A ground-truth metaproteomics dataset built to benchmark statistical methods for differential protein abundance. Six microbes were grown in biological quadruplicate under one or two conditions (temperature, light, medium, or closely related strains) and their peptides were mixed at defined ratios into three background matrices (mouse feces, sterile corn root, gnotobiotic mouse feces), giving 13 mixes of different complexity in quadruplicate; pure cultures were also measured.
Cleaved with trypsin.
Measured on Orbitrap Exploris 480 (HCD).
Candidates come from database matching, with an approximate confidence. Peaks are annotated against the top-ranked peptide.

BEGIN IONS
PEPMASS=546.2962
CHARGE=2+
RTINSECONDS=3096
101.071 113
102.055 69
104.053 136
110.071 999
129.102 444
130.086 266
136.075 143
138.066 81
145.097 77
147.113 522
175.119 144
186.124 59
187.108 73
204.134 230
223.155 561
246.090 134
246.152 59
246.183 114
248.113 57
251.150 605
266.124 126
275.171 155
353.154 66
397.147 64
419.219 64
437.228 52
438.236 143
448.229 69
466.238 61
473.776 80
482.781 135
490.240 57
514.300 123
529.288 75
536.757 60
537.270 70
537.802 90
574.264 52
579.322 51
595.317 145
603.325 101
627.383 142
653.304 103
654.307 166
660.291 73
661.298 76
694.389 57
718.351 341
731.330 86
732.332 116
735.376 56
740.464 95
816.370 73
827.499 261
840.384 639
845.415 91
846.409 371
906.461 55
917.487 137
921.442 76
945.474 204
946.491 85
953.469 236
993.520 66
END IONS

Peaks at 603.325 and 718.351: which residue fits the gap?
The peaks are 115.026 apart, matching aspartate (D) with residue mass 115.027.

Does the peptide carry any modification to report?
Modifications to report: none.

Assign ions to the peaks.
147.113	y1
246.183	y2
490.240	b4
603.325	b5
718.351	b6
846.409	b7
945.474	b8
129.102	y1-H2O
130.086	y1-NH3
917.487	a8
101.071	immonium Q
102.055	immonium E

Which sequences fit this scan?
REGFLDQVK
Probability correct: 99%
Apparently also in the isolation window: HLWSEYAGK [z=2] - y2 204.134, b2 251.150, y3 275.171, b3 437.228, y4 438.236, b5 653.304, y6 654.307, b6 816.370, y7 840.384, y8 953.469